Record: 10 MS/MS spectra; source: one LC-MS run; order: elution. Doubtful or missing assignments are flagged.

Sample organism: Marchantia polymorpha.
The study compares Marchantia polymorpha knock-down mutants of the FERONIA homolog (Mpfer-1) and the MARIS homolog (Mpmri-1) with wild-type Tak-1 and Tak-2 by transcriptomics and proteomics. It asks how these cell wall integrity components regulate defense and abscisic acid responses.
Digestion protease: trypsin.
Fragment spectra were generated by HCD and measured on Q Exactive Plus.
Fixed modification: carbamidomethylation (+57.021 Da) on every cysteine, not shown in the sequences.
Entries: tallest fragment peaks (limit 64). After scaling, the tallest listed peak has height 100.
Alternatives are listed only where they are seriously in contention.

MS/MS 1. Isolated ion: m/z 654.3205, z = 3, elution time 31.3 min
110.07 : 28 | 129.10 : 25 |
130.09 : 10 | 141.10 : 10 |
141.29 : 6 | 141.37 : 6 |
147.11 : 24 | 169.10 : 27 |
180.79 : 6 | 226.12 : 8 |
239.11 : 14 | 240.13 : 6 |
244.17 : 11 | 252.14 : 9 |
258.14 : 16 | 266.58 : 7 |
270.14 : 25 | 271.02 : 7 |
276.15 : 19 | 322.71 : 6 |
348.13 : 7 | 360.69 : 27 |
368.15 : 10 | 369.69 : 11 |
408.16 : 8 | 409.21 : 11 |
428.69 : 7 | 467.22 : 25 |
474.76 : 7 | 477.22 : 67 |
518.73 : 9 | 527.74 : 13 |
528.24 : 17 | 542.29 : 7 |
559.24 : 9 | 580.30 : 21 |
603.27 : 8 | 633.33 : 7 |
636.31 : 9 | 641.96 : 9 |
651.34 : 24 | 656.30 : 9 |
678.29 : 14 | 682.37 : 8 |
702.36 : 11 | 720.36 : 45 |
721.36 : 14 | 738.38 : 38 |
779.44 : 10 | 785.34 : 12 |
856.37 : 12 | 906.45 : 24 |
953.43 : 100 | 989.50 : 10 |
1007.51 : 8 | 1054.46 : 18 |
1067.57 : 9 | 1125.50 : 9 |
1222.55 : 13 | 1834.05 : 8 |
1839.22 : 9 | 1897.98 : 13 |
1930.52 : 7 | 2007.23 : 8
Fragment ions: 147.11 is y1; 276.15 is y2; 528.24 is y4; 656.30 is y5; 785.34 is y6; 856.37 is y7; 428.69 is y7^2; 953.43 is y8; 477.22 is y8^2; 1054.46 is y9; 527.74 is y9^2; 1125.50 is y10; 1222.55 is y11; 239.11 is b2; 368.15 is b3; 467.22 is b4; 580.30 is b5; 651.34 is b6; 738.38 is b7; 369.69 is b7^2; 906.45 is b9; 1007.51 is b10; 129.10 is y1-18; 130.09 is y1-17; 258.14 is y2-18; 518.73 is y9-18^2; 603.27 is y11-17^2; 633.33 is b6-18; 720.36 is b7-18; 360.69 is b7-18^2; 409.21 is b8-18^2; 989.50 is b10-18; 141.10 is internal-PA-28; 169.10 is internal-PA; 252.14 is internal-PAT-18; 270.14 is internal-PAT; 678.29 is internal-PAEQHD; 110.07 is imm. H
Candidate: HTEVIASPATPAEQHDEK with an M+1 precursor (prob. 0.99)
Chemical formula: C83H130N24O31
Explained intensity: 79%

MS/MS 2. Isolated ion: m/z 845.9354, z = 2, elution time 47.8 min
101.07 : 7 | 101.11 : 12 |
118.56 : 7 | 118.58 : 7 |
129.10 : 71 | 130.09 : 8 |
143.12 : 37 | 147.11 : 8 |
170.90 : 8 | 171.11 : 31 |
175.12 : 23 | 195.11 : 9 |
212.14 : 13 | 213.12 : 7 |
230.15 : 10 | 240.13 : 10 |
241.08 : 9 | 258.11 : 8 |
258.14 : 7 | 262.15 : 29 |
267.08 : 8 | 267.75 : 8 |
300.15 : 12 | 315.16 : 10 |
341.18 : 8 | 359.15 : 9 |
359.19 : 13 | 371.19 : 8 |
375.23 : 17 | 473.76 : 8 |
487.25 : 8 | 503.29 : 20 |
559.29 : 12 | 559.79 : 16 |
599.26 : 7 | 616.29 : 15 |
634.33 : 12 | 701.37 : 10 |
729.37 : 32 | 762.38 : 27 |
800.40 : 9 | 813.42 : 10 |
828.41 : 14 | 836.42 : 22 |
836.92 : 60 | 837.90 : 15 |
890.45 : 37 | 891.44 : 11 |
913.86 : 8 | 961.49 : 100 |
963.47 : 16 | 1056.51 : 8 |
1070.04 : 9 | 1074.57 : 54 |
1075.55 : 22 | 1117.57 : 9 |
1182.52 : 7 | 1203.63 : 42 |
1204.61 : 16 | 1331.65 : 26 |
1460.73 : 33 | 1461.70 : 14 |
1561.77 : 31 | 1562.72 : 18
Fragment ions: 175.12 is y1; 262.15 is y2; 375.23 is y3; 503.29 is y4; 634.33 is y5; 762.38 is y6; 890.45 is y7; 961.49 is y8; 1074.57 is y9; 1203.63 is y10; 1331.65 is y11; 1460.73 is y12; 1561.77 is y13; 230.15 is b2; 359.19 is b3; 487.25 is b4; 616.29 is b5; 729.37 is b6; 800.40 is b7; 1056.51 is b9; 212.14 is b2-18; 213.12 is b2-17; 341.18 is b3-18; 599.26 is b5-17; 101.11 is a1; 701.37 is a6; 836.42 is parent-18^2; 836.92 is parent-17^2; 359.15 is internal-TEQ; 101.07 is imm. Q
Candidate: KTEQEIAQQMQISR with an M+1 precursor (prob. 0.99)
Chemical formula: C69H120N22O25S
Explained intensity: 60%

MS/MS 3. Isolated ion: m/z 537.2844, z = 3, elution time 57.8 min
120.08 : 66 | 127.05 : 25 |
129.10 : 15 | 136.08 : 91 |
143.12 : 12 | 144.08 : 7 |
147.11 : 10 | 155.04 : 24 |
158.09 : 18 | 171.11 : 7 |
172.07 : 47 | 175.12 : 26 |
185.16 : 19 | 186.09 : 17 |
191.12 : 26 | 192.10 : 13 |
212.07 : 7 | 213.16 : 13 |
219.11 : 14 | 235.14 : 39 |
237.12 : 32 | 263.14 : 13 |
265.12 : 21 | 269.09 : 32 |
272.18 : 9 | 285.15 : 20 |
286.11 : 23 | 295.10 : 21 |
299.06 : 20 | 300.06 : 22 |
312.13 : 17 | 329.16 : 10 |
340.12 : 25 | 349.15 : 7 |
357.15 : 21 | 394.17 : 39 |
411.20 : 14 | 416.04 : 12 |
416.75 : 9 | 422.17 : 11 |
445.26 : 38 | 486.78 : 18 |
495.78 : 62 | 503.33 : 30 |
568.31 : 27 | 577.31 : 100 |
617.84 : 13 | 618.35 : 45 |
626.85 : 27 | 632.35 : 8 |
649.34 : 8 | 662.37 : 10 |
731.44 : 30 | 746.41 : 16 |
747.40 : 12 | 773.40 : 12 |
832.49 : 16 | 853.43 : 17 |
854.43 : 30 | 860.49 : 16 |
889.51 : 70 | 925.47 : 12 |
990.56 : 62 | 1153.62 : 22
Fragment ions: 175.12 is y1; 503.33 is y4; 618.35 is y5; 731.44 is y6; 832.49 is y7; 416.75 is y7^2; 889.51 is y8; 445.26 is y8^2; 990.56 is y9; 495.78 is y9^2; 1153.62 is y10; 577.31 is y10^2; 626.85 is y11^2; 662.37 is y12^2; 172.07 is b2; 286.11 is b3; 357.15 is b4; 158.09 is y1-17; 486.78 is y9-18^2; 568.31 is y10-18^2; 617.84 is y11-18^2; 155.04 is b2-17; 269.09 is b3-17; 340.12 is b4-17; 144.08 is a2; 329.16 is a4; 143.12 is internal-AV-28; 171.11 is internal-AV; 186.09 is internal-NA; 235.14 is internal-VY-28; 237.12 is internal-YT-28; 263.14 is internal-VY; 265.12 is internal-YT; 285.15 is internal-NAV; 136.08 is imm. Y
Candidate: GNNAVYTGTLDSLKR with an M+1 precursor (prob. 0.99)
Chemical formula: C68H113N21O24
Explained intensity: 68%

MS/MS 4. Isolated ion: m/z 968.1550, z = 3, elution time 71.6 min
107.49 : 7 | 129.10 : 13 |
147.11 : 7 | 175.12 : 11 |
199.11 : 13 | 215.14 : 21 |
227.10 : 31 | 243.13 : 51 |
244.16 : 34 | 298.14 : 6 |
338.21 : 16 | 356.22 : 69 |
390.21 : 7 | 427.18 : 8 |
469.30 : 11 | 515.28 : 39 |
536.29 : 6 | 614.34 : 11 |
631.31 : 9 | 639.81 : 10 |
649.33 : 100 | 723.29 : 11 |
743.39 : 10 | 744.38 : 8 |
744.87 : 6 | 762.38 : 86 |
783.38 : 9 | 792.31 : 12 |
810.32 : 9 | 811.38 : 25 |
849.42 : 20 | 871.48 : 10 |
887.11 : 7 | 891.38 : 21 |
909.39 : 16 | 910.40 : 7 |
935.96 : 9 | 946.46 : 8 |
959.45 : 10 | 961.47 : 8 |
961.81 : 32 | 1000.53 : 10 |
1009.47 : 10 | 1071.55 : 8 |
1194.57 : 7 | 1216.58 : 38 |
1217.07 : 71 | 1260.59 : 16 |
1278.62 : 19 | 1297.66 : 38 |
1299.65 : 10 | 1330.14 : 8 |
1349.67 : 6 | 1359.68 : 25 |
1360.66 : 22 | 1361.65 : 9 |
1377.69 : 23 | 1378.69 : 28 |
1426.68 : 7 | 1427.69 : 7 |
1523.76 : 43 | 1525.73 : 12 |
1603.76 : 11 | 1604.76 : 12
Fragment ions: 147.11 is y1; 244.16 is y2; 515.28 is y5; 614.34 is y6; 743.39 is y7; 871.48 is y8; 1000.53 is y9; 1071.55 is y10; 536.29 is y10^2; 1297.66 is y12; 649.33 is y12^2; 1426.68 is y13; 1523.76 is y14; 762.38 is y14^2; 1216.58 is y22^2; 243.13 is b2; 356.22 is b3; 469.30 is b4; 1278.62 is b11; 639.81 is b11^2; 1377.69 is b12; 1603.76 is b14; 129.10 is y1-18; 338.21 is b3-18; 1260.59 is b11-18; 1359.68 is b12-18; 215.14 is a2; 961.47 is parent-18^3; 961.81 is parent-17^3; 199.11 is internal-PT; 227.10 is internal-PE; 298.14 is internal-PEA; 427.18 is internal-EPEA; 723.29 is internal-PTHEEE; 1378.69 is b12 isotope; 1427.69 is y13 isotope; 1604.76 is b14 isotope
Candidate: EILLPTHEEESVPEPEAEKEVPSSPK with an M+2 precursor (prob. 0.99)
Chemical formula: C127H202N30O47
Explained intensity: 71%

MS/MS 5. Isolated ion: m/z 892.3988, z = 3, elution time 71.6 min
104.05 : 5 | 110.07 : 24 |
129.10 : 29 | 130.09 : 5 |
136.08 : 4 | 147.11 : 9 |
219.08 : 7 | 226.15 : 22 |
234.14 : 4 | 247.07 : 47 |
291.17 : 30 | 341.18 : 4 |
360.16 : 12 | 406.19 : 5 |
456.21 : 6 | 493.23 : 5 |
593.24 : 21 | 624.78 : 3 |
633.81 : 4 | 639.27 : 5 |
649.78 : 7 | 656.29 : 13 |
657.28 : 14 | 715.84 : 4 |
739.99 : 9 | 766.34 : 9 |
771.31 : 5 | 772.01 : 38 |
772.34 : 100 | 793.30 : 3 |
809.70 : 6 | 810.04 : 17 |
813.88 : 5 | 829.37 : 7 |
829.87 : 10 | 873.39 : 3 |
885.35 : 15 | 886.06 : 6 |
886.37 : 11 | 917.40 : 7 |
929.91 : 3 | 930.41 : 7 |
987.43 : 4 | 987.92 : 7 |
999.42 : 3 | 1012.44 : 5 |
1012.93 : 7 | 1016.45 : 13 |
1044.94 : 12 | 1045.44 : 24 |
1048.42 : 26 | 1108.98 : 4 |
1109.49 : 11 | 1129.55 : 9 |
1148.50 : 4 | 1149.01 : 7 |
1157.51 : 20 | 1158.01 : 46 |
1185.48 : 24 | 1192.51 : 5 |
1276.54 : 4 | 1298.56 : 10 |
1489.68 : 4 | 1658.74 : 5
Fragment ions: 147.11 is y1; 234.14 is y2; 291.17 is y3; 406.19 is y4; 493.23 is y5; 656.29 is y6; 771.31 is y7; 885.35 is y8; 1048.42 is y9; 1185.48 is y10; 593.24 is y10^2; 1298.56 is y11; 649.78 is y11^2; 829.37 is y14^2; 929.91 is y16^2; 987.43 is y17^2; 1044.94 is y18^2; 1108.98 is y19^2; 1157.51 is y20^2; 772.01 is y20^3; 809.70 is y21^3; 247.07 is b2; 360.16 is b3; 1276.54 is b11; 129.10 is y1-18; 130.09 is y1-17; 1148.50 is y20-18^2; 1149.01 is y20-17^2; 219.08 is a2; 226.15 is internal-PK; 341.18 is internal-PKD; 456.21 is internal-PKDD; 657.28 is internal-PKDDNS; 104.05 is imm. M; 110.07 is imm. H; 136.08 is imm. Y; 772.34 is y20^3 isotope; 810.04 is y21^3 isotope; 829.87 is y14^2 isotope; 930.41 is y16^2 isotope; 987.92 is y17^2 isotope; 1045.44 is y18^2 isotope; 1109.49 is y19^2 isotope; 1158.01 is y20^2 isotope
Candidate: MDIPKDDNSPYVLHYNDYSDGSK with an M+2 precursor (prob. 0.70); alternatively MDIPKDDN[Deamidated]SPYVLHYNDYSDGSK with an M+1 precursor (prob. 0.30)

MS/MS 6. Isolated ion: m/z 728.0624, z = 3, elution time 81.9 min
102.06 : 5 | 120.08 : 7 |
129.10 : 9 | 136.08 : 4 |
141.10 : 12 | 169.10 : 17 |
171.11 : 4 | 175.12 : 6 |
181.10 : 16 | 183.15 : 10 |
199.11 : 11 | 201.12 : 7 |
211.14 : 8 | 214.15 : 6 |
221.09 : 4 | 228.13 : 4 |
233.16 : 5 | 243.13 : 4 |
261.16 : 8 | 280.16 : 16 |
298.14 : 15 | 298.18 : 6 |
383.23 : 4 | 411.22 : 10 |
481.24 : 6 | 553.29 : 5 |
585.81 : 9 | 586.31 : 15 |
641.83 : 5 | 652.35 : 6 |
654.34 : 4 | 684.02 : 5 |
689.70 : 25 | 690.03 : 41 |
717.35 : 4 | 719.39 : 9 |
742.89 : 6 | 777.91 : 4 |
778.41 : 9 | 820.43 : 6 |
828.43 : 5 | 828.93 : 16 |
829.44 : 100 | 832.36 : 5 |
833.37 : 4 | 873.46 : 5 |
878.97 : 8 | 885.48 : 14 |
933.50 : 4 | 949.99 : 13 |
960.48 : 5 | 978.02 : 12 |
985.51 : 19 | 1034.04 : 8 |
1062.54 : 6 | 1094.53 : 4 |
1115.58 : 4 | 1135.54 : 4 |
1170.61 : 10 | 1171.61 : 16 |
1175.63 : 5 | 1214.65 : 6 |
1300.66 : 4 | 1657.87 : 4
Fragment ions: 175.12 is y1; 717.35 is y6; 960.48 is y8; 1170.61 is y10; 585.81 is y10^2; 777.91 is y14^2; 828.43 is y15^2; 211.14 is b2; 411.22 is b4; 183.15 is a2; 383.23 is a4; 102.06 is imm. E; 586.31 is y10^2 isotope; 778.41 is y14^2 isotope; 828.93 is y15^2 isotope; 829.44 is y15^2 2nd isotope; 1171.61 is y10 isotope
Candidate: IPAELTAALEPIKDNEEAVR with an M+3 precursor (prob. 0.80); alternatively IPAELTAALEPIKDN[Deamidated]EEAVR with an M+2 precursor (prob. 0.10)

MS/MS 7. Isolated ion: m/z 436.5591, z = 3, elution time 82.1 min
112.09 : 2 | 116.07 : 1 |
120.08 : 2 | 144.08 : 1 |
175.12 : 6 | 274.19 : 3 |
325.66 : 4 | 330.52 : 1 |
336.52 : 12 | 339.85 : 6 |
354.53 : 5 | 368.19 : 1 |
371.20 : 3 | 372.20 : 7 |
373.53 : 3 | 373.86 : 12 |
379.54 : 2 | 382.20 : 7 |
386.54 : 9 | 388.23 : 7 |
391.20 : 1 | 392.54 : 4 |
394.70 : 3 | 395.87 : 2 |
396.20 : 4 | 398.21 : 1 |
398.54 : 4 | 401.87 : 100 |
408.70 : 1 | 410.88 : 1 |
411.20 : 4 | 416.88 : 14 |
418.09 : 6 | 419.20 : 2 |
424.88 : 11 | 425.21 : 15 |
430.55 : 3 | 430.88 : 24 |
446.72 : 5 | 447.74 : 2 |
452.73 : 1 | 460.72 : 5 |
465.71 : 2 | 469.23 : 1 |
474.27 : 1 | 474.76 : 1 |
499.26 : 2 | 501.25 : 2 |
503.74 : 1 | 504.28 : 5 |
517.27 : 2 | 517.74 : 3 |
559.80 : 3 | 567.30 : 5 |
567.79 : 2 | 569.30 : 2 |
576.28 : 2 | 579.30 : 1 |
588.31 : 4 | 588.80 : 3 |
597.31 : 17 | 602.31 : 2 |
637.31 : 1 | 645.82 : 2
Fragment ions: 175.12 is y1; 274.19 is y2; 388.23 is y3; 391.20 is y6^2; 447.74 is y7^2; 504.28 is y8^2; 336.52 is y8^3; 379.54 is y9^3; 597.31 is y10^2; 398.54 is y10^3; 371.20 is y3-17; 559.80 is y9-18^2; 588.31 is y10-18^2; 588.80 is y10-17^2; 144.08 is a2; 430.55 is parent-18^3; 430.88 is parent-17^3; 112.09 is imm. R-17
Candidate: NGELLLLENVR + a calcium ion in place of two protons (+37.947 Da) (site open) (prob. 0.90)

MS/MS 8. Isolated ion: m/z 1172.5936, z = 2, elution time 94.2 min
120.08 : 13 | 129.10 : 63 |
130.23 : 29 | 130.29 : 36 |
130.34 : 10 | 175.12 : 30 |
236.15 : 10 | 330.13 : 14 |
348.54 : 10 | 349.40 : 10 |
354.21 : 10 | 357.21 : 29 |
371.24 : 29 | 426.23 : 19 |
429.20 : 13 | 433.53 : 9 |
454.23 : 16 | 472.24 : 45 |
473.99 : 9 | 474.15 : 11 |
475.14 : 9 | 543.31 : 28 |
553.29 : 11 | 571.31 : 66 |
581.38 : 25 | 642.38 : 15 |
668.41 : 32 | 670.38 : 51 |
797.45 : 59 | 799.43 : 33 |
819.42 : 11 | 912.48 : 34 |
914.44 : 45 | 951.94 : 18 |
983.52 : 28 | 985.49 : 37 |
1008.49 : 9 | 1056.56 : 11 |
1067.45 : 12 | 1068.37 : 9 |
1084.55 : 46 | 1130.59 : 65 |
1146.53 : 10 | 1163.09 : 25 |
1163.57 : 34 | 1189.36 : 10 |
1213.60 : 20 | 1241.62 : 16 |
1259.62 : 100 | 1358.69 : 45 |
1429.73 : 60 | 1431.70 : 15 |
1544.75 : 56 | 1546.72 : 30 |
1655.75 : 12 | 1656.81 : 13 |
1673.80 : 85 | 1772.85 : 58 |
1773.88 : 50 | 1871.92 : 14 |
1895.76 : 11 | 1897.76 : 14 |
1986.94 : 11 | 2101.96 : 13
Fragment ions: 175.12 is y1; 371.24 is y3; 581.38 is y5; 668.41 is y6; 797.45 is y7; 912.48 is y8; 983.52 is y9; 1130.59 is y10; 1259.62 is y11; 1358.69 is y12; 1429.73 is y13; 1544.75 is y14; 1673.80 is y15; 1772.85 is y16; 1871.92 is y17; 1986.94 is y18; 2101.96 is y19; 357.21 is b3; 472.24 is b4; 571.31 is b5; 670.38 is b6; 799.43 is b7; 914.44 is b8; 985.49 is b9; 1084.55 is b10; 1213.60 is b11; 1431.70 is b13; 1546.72 is b14; 354.21 is y3-17; 1241.62 is y11-18; 454.23 is b4-18; 553.29 is b5-18; 543.31 is a5; 642.38 is a6; 1056.56 is a10; 1163.09 is parent-18^2; 1163.57 is parent-17^2; 330.13 is internal-DDV; 429.20 is internal-DDVV; 120.08 is imm. F
Candidate: KIDDVVEDAVEFADESPLPVR with an M+1 precursor (prob. 0.99)
Chemical formula: C103H163N25O37
Explained intensity: 77%

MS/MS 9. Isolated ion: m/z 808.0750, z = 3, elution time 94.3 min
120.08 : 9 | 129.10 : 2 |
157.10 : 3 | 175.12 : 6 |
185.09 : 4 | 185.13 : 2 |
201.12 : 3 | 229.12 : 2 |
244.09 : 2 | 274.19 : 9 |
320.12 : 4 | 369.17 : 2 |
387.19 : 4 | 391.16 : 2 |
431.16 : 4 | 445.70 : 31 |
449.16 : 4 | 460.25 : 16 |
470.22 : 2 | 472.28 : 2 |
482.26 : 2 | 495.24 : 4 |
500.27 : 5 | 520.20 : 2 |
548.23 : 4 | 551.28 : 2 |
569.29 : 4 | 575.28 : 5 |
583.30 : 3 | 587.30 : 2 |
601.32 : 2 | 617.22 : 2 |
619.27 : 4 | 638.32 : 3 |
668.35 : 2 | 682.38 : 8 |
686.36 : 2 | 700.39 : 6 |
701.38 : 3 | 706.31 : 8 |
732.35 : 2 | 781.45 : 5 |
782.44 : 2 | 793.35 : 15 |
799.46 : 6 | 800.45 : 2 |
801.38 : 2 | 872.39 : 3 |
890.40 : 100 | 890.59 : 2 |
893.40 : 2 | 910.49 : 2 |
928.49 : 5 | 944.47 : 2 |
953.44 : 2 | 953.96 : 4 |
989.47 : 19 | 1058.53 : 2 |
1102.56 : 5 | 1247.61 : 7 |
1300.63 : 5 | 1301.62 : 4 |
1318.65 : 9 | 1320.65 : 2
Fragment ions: 175.12 is y1; 274.19 is y2; 460.25 is y4; 575.28 is y5; 706.31 is y6; 793.35 is y7; 890.40 is y8; 445.70 is y8^2; 989.47 is y9; 495.24 is y9^2; 1102.56 is y10; 587.30 is y11^2; 387.19 is b4; 500.27 is b5; 601.32 is b6; 700.39 is b7; 799.46 is b8; 928.49 is b9; 1247.61 is b12; 1318.65 is b13; 872.39 is y8-18; 482.26 is b5-18; 583.30 is b6-18; 682.38 is b7-18; 910.49 is b9-18; 1300.63 is b13-18; 472.28 is a5; 157.10 is internal-PS-28; 185.09 is internal-PS; 185.13 is internal-AI; 201.12 is internal-TV; 229.12 is internal-VE; 244.09 is internal-GDA; 320.12 is internal-FGD; 431.16 is internal-PSMD; 449.16 is internal-EFGD; 617.22 is internal-PSMDGE; 120.08 is imm. F
Candidate: LGSEITVVEFGDAIVPSMDGEVR with an M+2 precursor (prob. 0.99)
Chemical formula: C105H170N26O37S
Explained intensity: 83%

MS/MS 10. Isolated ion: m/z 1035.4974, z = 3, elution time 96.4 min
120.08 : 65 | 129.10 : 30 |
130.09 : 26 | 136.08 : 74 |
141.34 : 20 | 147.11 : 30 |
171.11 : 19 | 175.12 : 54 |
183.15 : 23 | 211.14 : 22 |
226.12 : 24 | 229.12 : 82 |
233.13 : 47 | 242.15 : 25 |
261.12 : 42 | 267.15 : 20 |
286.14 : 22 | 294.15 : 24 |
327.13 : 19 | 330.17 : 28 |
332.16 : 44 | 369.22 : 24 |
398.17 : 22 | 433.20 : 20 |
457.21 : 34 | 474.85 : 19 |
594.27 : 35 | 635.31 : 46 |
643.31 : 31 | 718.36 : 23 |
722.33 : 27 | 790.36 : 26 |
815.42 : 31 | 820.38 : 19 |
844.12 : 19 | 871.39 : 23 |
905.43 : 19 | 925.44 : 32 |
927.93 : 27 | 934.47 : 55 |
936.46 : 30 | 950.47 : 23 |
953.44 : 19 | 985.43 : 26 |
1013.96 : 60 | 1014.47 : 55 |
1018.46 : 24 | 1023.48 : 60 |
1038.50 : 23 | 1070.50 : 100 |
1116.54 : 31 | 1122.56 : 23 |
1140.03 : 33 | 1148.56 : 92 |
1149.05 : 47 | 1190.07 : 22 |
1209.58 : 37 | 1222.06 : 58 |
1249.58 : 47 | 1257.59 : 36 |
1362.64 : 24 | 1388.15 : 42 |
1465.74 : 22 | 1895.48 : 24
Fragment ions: 147.11 is y1; 294.15 is y2; 457.21 is y3; 594.27 is y4; 722.33 is y5; 936.46 is y7; 1023.48 is y8; 1122.56 is y9; 1209.58 is y10; 871.39 is y15^2; 927.93 is y16^2; 985.43 is y17^2; 1013.96 is y18^2; 1070.50 is y19^2; 1148.56 is y21^2; 1222.06 is y22^2; 1257.59 is y23^2; 925.44 is y25^3; 229.12 is b2; 330.17 is b3; 129.10 is y1-18; 130.09 is y1-17; 1038.50 is y19-64^2; 1116.54 is y21-64^2; 1140.03 is y21-17^2; 1190.07 is y22-64^2; 643.31 is b6-18; 790.36 is b7-18; 171.11 is internal-IG; 233.13 is internal-PY-28; 242.15 is internal-LQ; 261.12 is internal-PY; 286.14 is internal-IGD; 332.16 is internal-PYA; 433.20 is internal-TPYA; 635.31 is internal-PYAFGV; 120.08 is imm. F; 136.08 is imm. Y
Candidate: LDTPYAFGVIGDLGQTMDSVSTLQHYM[Oxidation]K with an M+1 precursor (prob. 0.99)
Chemical formula: C137H211N33O45S2
Explained intensity: 67%